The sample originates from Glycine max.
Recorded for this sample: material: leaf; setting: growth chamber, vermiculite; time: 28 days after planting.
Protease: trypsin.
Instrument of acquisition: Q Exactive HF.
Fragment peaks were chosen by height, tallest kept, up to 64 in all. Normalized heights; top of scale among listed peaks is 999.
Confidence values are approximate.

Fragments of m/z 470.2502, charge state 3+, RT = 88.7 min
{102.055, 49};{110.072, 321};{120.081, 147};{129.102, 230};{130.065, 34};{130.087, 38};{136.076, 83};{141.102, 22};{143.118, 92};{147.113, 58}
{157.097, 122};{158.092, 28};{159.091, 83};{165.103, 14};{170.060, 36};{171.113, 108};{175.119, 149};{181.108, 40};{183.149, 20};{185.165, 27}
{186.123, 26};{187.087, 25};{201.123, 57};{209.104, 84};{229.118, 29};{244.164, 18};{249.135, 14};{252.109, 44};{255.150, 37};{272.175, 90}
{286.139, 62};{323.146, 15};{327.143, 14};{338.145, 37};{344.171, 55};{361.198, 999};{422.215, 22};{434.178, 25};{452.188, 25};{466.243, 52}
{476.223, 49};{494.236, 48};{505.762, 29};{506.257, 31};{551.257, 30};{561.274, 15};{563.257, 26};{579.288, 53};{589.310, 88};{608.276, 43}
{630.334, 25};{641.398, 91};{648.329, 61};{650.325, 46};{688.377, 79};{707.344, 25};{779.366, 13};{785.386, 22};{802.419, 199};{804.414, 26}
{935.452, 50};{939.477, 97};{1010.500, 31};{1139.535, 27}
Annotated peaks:
361.20  y2
110.07  Imm-H
129.10  internal GV-CO
802.42  y6
175.12  y1
157.10  internal GV
171.11  b2
939.48  y7
143.12  a2
589.31  y4
209.10  internal AH
159.09  Imm-W
688.38  y5
286.14  internal GVE
648.33  y11 2+
201.12  internal VE-CO
344.17  y2-NH3
476.22  y3
102.06  Imm-E
252.11  internal HN
181.11  internal AH-CO
338.15  internal EAH
229.12  internal VE
505.76  y8 2+
158.09  y1-NH3
452.19  internal EAHN
785.39  y6-NH3
422.22  internal AHNV
561.27  y9-H2O 2+
323.15  internal AHN
Leading candidate: LGVEAHNVIDWR (confidence 99%)
PTMs: none | Formula: C63H97N19O18 | Precursor mass error: +2.0 ppm | Share of listed intensity explained: 71% | Bond coverage: 10 of 11 | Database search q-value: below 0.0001 | Protein: Acid phosphatase (LOC100778379, I1KGH7) | Protein positions: 58-69 | Observed mass: 1407.729 Da